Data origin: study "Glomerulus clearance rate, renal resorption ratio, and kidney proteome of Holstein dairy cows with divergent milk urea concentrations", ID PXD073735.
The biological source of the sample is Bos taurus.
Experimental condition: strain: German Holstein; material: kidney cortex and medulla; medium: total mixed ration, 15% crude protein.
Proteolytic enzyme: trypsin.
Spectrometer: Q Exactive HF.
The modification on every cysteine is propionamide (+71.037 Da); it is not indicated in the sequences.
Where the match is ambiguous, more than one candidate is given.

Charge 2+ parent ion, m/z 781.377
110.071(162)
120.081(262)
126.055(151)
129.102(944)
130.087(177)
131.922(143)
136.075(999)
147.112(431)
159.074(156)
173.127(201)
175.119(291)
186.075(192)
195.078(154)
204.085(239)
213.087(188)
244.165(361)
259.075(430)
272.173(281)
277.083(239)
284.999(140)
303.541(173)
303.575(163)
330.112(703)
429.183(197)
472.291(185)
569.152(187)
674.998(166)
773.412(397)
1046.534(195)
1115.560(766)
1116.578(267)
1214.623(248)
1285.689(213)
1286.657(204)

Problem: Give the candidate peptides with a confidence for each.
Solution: EM(ox)AVNDLTEASIPR [secure, 99%]

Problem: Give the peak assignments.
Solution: 1115.560 is y10, 330.112 is b3-H2O, 259.075 is b2-H2O, 773.412 is y7, 175.119 is y1, 272.173 is y2, 1214.623 is y11, 277.083 is b2, 1285.689 is y12, 429.183 is b4-H2O, 213.087 is b2-CH4SO, 472.291 is y4

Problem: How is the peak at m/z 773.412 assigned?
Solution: At m/z 773.412 the ion is y7, which denotes the last 7 residues (TEASIPR), charge 1+.

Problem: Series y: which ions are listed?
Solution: y1, y2, y4, y7, y10, y11 and y12.

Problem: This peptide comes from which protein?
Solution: Motile sperm domain containing 2 (MOSPD2, A0AAA9T770), residues 80 to 93.